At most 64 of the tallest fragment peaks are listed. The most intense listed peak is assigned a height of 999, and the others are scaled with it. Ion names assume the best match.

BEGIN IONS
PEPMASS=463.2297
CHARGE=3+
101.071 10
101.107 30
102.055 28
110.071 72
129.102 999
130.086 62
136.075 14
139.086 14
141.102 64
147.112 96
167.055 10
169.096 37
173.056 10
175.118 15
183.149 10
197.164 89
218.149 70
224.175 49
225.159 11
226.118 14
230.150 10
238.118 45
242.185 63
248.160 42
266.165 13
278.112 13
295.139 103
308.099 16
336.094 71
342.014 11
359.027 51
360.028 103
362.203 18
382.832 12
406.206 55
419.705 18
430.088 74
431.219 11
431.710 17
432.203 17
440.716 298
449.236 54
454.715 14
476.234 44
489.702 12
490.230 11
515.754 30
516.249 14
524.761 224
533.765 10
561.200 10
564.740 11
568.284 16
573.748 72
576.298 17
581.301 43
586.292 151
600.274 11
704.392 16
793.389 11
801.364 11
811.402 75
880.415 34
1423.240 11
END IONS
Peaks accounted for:
147.112 → y1+
248.160 → y2+
362.203 → y3+
449.236 → y4+
586.292 → y5+
811.402 → y7+
406.206 → y7++
489.702 → y8++
573.748 → y10++
382.832 → y10+++
242.185 → b2+
129.102 → y1-H2O+
130.086 → y1-NH3+
230.150 → y2-H2O+
431.219 → y4-H2O+
432.203 → y4-NH3+
568.284 → y5-H2O+
793.389 → y7-H2O+
440.716 → y8-H3PO4++
476.234 → y9-H3PO4++
524.761 → y10-H3PO4++
564.740 → y10-H2O++
581.301 → y11-H3PO4++
224.175 → b2-H2O+
225.159 → b2-NH3+
101.107 → a1+
141.102 → PA-CO internal
169.096 → PA internal
226.118 → PQ internal
336.094 → PAS(+79.97) internal
561.200 → PAS(+79.97)PQ internal
101.071 → immonium Q
110.071 → immonium H
Peptide candidates: {"KLPAS(+79.97)PQHSNTK": "very high"}
Calculated monoisotopic mass: 1386.6657 Da
Error: +1.1 ppm
Matched intensity: 75%
Neutral mass: 1386.667 Da
Order not shown by the fragments: K1-L2, P3-A4, P6-Q7

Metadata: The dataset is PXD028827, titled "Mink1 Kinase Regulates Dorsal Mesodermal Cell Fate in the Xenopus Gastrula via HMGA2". This one is from Xenopus tropicalis. Conditions of this sample: material: whole embryo lysate, soluble fraction; genotype: mink1 crispant; treatment: Cas9 with mink1 sgRNA injection; time: stage 11.5. Tandem mass spectra were obtained on LTQ Orbitrap Elite.